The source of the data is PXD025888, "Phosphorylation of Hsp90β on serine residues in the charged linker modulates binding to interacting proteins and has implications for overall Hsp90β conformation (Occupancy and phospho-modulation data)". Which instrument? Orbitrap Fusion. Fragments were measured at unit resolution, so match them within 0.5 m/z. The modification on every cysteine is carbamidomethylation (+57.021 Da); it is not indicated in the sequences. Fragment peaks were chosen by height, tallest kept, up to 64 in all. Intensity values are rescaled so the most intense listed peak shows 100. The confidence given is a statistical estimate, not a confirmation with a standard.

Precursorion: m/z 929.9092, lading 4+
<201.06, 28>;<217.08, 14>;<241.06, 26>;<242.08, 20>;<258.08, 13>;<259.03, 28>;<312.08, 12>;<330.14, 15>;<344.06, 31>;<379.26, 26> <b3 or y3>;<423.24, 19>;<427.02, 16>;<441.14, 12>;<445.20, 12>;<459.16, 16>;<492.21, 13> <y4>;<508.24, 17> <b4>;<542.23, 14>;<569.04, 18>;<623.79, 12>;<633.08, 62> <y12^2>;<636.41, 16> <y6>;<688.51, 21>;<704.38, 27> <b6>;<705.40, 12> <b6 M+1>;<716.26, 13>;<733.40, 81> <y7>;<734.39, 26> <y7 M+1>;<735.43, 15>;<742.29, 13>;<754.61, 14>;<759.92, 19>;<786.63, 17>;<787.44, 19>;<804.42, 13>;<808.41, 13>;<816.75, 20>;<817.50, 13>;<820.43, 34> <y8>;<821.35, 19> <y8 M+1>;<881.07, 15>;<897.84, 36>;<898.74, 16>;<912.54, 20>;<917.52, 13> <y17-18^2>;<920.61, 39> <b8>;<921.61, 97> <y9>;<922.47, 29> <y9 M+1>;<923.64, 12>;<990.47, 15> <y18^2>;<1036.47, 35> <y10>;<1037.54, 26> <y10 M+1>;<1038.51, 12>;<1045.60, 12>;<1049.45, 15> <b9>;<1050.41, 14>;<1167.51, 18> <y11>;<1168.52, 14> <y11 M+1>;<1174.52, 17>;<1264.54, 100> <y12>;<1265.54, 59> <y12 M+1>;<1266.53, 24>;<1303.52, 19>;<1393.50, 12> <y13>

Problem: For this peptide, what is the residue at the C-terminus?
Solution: Residue: lysine (K).

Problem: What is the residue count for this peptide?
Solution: Residue count: 33.

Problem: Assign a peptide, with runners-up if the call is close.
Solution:
1. IK(+8.01)EEPVSEEGEEDEEQEAEEEPMDTSPSGLHSK(+8.01) | 0.99

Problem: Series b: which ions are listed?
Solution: b4, b6, b8 and b9.

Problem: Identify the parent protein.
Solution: DNA-directed RNA polymerase III subunit RPC5 (POLR3E, Q9NVU0), residues 497 to 529.